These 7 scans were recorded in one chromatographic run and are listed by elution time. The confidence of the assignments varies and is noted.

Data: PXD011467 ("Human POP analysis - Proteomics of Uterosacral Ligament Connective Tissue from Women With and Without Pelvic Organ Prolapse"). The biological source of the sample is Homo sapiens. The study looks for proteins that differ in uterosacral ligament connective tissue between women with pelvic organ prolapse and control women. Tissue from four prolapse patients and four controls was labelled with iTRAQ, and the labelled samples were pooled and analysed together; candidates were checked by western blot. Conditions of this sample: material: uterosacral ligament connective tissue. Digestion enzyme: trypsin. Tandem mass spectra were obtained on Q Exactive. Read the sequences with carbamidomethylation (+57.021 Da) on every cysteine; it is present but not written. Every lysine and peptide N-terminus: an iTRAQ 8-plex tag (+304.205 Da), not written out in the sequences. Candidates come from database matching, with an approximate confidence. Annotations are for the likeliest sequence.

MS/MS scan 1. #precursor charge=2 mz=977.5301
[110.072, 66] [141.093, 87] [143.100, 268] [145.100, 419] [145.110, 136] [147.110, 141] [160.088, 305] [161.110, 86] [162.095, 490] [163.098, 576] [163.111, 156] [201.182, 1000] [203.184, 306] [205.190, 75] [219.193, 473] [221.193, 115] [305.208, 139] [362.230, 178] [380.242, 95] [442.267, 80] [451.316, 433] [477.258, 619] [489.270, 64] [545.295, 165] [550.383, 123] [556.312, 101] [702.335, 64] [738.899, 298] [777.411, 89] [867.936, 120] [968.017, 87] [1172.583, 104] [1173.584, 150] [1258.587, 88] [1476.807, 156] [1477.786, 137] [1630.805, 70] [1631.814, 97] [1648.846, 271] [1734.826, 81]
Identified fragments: y1 +K = 451.316 | y2 +V = 550.383 | y11^2+ = 738.899 | b1 +G = 362.230 | b2 +N[Deamidated] = 477.258 | b5 +GSR = 777.411 | b11^2+ = 702.335 | precursor-H2O^2+ = 968.017 | tag ion = 305.208
Potential peptides:
1. GN[Deamidated]GSRPSSPEEVK picked at isotope +1: 40%
2. none of these: 60%

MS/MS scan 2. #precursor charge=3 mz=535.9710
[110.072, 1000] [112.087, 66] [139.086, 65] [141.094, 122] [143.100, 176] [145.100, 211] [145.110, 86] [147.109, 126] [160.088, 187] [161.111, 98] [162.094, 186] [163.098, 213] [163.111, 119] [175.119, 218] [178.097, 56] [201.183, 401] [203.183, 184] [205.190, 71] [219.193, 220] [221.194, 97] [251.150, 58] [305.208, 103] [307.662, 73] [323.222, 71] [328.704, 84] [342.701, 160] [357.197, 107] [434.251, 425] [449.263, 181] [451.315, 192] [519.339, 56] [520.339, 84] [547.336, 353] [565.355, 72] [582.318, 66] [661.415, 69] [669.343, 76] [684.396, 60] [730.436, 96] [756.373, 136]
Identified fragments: y1 +R = 175.119 | y6 = 582.318 | y7 +S = 669.343 | y8 +S = 756.373 | b2 +SG = 449.263 | b4 +VL = 661.415 | b5-H2O = 730.436 | a3 = 520.339 | imm. H = 110.072 | imm. R-NH3 = 112.087
Potential peptides:
1. SGVLSVSSGAAAHR picked at isotope +3: 80%
2. none of these: 20%

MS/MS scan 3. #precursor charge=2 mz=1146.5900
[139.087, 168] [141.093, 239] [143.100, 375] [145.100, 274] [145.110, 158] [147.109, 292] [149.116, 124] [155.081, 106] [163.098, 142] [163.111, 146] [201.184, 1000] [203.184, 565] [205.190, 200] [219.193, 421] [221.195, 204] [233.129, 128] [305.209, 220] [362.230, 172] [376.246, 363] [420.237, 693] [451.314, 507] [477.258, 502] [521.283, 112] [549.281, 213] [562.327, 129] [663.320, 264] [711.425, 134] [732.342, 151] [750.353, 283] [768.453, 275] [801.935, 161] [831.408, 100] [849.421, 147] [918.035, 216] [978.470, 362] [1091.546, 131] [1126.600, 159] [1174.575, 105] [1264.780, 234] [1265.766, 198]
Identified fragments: y1 +K = 451.314 | y3 +PY = 711.425 | y4 +G = 768.453 | b1 +D = 420.237 | b2 +E = 549.281 | b3 +N = 663.320 | b4 +S = 750.353 | b5 +V = 849.421 | b6 +E = 978.470 | b7 +L = 1091.546 | b4-H2O = 732.342 | b5-H2O = 831.408 | b8-H2O = 1174.575 | a2 = 521.283 | tag ion = 305.209
Potential peptides:
1. DENSVELTMAEGPYK picked at isotope +1: 99%
PTMs: only the fixed ones | Organism: Homo sapiens

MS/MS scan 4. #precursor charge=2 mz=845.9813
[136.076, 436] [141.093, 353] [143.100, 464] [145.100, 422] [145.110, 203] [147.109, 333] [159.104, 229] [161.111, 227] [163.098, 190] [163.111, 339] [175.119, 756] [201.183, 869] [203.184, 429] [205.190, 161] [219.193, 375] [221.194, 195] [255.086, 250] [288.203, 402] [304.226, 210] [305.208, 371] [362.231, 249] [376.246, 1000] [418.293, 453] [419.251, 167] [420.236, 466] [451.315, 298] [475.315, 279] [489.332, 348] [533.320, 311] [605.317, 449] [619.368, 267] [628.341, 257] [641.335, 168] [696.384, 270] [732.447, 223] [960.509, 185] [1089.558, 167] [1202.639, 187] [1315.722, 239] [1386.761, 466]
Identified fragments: y1 +R = 175.119 | y2 +L = 288.203 | y8 = 960.509 | y9 +Q[Deamidated] = 1089.558 | y10 +L = 1202.639 | y11 +L = 1315.722 | b1 +A = 376.246 | b2 +L = 489.332
Potential peptides:
1. ALLQ[Deamidated]NNTLTELR: 95%
PTMs: deamidation on Q4 | Precursor error: -5.2 ppm | Organism: Homo sapiens

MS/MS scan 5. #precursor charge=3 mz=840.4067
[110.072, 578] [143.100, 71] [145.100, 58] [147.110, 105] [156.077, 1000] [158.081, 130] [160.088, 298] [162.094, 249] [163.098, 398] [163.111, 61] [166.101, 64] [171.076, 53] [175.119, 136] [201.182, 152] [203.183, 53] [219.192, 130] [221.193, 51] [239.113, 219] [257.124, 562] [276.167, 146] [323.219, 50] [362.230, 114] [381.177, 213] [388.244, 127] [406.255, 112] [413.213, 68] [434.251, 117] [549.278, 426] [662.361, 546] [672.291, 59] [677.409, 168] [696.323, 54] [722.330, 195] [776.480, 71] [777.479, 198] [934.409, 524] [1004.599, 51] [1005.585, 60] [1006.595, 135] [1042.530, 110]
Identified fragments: y1 +R = 175.119 | y2 +T = 276.167 | y6 = 722.330 | y8 +PD = 934.409 | b1 +E = 434.251 | b2 +D = 549.278 | b3 +I = 662.361 | b7 = 1042.530 | a1 = 406.255 | int PPAD = 381.177
Potential peptides:
1. EDIPPADLSDQVPDTESETR picked at isotope +1: 90%
PTMs: only the fixed ones | Organism: Homo sapiens

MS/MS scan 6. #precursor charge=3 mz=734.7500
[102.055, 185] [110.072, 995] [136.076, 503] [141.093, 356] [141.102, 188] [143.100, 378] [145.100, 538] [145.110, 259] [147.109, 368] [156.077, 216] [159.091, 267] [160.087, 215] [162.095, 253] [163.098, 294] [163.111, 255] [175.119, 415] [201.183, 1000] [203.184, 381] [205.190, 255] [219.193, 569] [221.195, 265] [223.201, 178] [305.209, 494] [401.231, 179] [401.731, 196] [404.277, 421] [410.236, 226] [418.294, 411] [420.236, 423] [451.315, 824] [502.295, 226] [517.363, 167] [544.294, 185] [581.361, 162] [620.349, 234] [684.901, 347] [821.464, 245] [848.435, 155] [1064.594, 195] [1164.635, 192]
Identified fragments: y1 +R = 175.119 | y7 = 821.464 | b1 +I = 418.294 | b2 +Y = 581.361 | b4^2+ +HT = 410.236 | b6^2+ +IA = 502.295 | b4-H2O^2+ = 401.231 | imm. H = 110.072 | imm. Y = 136.076 | b4-H2O^2+ isotope = 401.731
Potential peptides:
1. IYHTIAYLTPLPQPNR picked at isotope +1: 65%
2. none of these: 35%

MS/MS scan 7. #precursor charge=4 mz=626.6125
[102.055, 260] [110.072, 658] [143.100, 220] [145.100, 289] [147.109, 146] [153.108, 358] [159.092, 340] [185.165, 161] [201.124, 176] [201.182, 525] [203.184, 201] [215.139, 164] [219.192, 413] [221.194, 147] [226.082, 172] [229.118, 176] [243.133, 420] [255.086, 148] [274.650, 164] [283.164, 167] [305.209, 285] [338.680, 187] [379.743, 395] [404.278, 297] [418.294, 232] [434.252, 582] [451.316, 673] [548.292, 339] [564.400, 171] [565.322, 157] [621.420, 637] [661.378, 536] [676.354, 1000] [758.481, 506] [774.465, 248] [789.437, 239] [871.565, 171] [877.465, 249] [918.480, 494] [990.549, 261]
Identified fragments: y1 +K = 451.316 | y2 +L = 564.400 | y3 +G = 621.420 | y4 +H = 758.481 | y4^2+ = 379.743 | y5 +L = 871.565 | b1 +E = 434.252 | b2 +N = 548.292 | b3 +Q = 676.354 | b4 +L = 789.437 | b5 +E = 918.480 | int EV-CO = 201.124 | int LE-CO = 215.139 | int EV = 229.118 | int LE = 243.133 | imm. E = 102.055 | imm. H = 110.072 | imm. W = 159.092 | tag ion = 305.209
Potential peptides:
1. ENQLEVLEVSWLHGLK picked at isotope +1: 99%
PTMs: only the fixed ones | Organism: Homo sapiens